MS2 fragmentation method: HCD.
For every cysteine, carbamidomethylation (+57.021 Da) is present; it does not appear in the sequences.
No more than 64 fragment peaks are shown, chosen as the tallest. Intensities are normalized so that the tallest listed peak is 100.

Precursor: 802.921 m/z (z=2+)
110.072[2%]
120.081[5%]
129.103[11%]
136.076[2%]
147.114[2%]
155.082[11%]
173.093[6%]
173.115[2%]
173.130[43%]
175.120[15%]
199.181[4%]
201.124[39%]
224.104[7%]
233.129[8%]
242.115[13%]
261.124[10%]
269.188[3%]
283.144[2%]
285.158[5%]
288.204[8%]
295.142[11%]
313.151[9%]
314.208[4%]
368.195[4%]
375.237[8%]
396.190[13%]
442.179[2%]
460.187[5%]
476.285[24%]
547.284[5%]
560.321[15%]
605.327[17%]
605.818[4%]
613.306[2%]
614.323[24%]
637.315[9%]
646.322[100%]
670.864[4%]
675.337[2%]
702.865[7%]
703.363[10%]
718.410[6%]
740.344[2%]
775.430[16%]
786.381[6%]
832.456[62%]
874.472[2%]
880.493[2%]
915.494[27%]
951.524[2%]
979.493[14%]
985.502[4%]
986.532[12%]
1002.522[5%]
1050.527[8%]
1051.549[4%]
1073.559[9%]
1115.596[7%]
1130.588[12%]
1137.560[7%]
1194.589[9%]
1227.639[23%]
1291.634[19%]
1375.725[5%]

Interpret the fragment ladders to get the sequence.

From precursor m/z 802.921 and charge 2+, the neutral mass comes to 1603.827 Da.

From a start of water plus a proton (19.018), the y ions read from the C-terminal end:
y1 175.120: +156.102 = R
y2 288.204: +113.084 = L/I
y3 375.237: +87.033 = S
y4 476.285: +101.048 = T
y5 605.327: +129.042 = E
y6 718.410: +113.083 = L/I
y7 775.430: +57.020 = G
y8 832.456: +57.026 = G
y9 979.493: +147.037 = M(+15.99)
y10 1050.527: +71.034 = A
y11 1137.560: +87.033 = S
y12 1194.589: +57.029 = G
y13 1291.634: +97.045 = P
From the final y ion to the whole peptide (MH+): 313.20 = a stretch that the mass alone does not identify

The b ions, taken from the N-terminus, build up from a proton (1.007):
b2 201.124: +200.117 = perhaps L/I + S, or T + V (order unknown)
b3 314.208: +113.084 = L/I

That gives [200.117 Da]LPGSAM(+15.99)GGLETSLR; these steps do not settle the rest. Read L as L or I.

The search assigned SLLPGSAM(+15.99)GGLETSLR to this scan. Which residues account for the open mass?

200.117 = SL (calculated 200.116)
Its calculated mass is 1603.824 Da, and the precursor gives 1603.827.

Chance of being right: 99%
Fragment annotation: internal PG at 155.082, a2 at 173.130, y1 at 175.120, b2 at 201.124, internal PGS-H2O at 224.104, internal PGS at 242.115, y2 at 288.204, internal PGSA at 313.151, b3 at 314.208, y3 at 375.237, internal PGSAM(+15.99) at 460.187, y4 at 476.285, y5 at 605.327, y13-CH4SO 2+ at 614.323, y13-H2O 2+ at 637.315, y13 2+ at 646.322, y14-CH4SO 2+ at 670.864, y14 2+ at 702.865, y14 2+ iso1 at 703.363, y6 at 718.410, y7 at 775.430, y8 at 832.456, y9-CH4SO at 915.494, y9 at 979.493, y10-CH4SO at 986.532, y10 at 1050.527, y11-CH4SO at 1073.559, y12-CH4SO at 1130.588, y11 at 1137.560, y12 at 1194.589, y13-CH4SO at 1227.639, y13 at 1291.634